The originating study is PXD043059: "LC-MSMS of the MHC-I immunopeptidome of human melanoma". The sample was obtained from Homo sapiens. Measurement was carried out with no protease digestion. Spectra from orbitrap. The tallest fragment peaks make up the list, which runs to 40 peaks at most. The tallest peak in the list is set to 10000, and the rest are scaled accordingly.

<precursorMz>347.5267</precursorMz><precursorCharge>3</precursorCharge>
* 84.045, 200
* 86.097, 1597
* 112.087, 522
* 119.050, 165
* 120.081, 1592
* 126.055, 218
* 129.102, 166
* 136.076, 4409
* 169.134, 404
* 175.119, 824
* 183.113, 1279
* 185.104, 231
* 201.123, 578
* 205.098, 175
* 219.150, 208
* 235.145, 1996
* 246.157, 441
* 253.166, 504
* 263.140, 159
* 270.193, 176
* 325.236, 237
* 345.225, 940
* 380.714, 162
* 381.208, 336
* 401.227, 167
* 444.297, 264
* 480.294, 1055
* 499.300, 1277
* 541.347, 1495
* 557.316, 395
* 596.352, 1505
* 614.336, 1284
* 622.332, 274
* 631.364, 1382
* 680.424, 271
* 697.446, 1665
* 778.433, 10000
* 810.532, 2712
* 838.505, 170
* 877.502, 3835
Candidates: {"YVFGGVRSR": "95%"}
Error: +1.9 ppm; Matched intensity: 60%; Species: Homo sapiens; Neutral mass: 1039.558 Da
Assigned peaks:
mz,ion
112.087,Imm-R-NH3
120.081,Imm-F
136.076,Imm-Y
175.119,y1+
205.098,internal FG
235.145,a2+
263.140,b2+
380.714,y7-H2O++
381.208,b7-H2O++
401.227,y3-NH3+
557.316,y5-NH3+
614.336,y6-NH3+
631.364,y6+
778.433,y7+
877.502,y8+
Apparently also in the isolation window: EVLRPVVAR (3+), giving y2+ 246.157, y3+ 345.225, y5+ 541.347, y6+ 697.446, y7+ 810.532